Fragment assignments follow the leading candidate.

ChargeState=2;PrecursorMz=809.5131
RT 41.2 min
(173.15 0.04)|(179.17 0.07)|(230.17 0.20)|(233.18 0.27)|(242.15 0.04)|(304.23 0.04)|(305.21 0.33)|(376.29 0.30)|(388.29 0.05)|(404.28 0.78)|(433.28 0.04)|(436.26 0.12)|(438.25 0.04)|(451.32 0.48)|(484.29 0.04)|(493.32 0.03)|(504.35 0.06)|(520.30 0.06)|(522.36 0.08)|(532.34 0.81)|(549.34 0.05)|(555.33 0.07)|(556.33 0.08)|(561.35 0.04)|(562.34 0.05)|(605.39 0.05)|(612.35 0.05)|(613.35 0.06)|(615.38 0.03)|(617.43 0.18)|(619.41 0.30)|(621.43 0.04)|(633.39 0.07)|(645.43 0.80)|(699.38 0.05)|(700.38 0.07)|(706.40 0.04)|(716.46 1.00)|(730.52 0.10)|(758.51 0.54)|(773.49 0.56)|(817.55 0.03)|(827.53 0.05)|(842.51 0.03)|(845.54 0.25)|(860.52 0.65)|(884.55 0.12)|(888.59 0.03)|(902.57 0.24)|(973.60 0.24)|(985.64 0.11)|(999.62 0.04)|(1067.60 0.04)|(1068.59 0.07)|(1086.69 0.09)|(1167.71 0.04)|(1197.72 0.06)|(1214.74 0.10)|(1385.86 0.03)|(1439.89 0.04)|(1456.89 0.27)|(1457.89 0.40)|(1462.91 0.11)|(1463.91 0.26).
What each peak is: 451.32: y1+; 522.36: y2+; 619.41: y3+; 716.46: y4+; 773.49: y5+; 860.52: y6+; 973.60: y7+; 1086.69: y8+; 1214.74: y9+; 404.28: b1+; 532.34: b2+; 645.43: b3+; 758.51: b4+; 845.54: b5+; 902.57: b6+; 999.62: b7+; 1167.71: b9+; 842.51: y6-H2O+; 1197.72: y9-NH3+; 827.53: b5-H2O+; 884.55: b6-H2O+; 376.29: a1+; 504.35: a2+; 617.43: a3+; 730.52: a4+; 817.55: a5+; 242.15: int. QL; 305.21: cleaved tag
Plausible peptides:
1. (+304.21)-VQLISGPPAK(+304.21) (almost certain, 99%)
Modifications: a TMTpro tag on the N-terminus and a TMTpro tag on K10; Monoisotopic mass: 1617.0111 Da; Matched intensity: 73%; Source protein: Structural maintenance of chromosomes flexible hinge domain-containing protein 1 (SMCHD1, A6NHR9); Protein positions: 1247-1256; Measured neutral mass: 1617.012 Da; Order not fixed by the main ion series: none
Probable co-eluting peptide: (+304.21)-QSLPPGLAVK(+304.21), charge 2, m/z 809.52; its peaks: 520.30: b2+; 621.43: y3+; 633.39: b3+; 888.59: y6+; 985.64: y7+

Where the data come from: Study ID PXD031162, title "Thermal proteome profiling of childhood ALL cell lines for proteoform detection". Species: Homo sapiens. Cells heated 3 min at 8 temperatures (41–63 °C), freeze-thaw lysis, soluble fraction digested with Lys-C/trypsin, TMTpro 16-plex labeled (two cell lines per set), HiRIEF fractionation (pI 3-10), nanoLC C18 on Q Exactive HF, DDA top5 HCD. Recorded for this sample: material: cells; health: childhood B cell precursor acute lymphoblastic leukemia; extract: soluble protein after heat treatment; fraction: 56. Protease used: trypsin. Note that the data were acquired on Q Exactive HF with HCD fragmentation.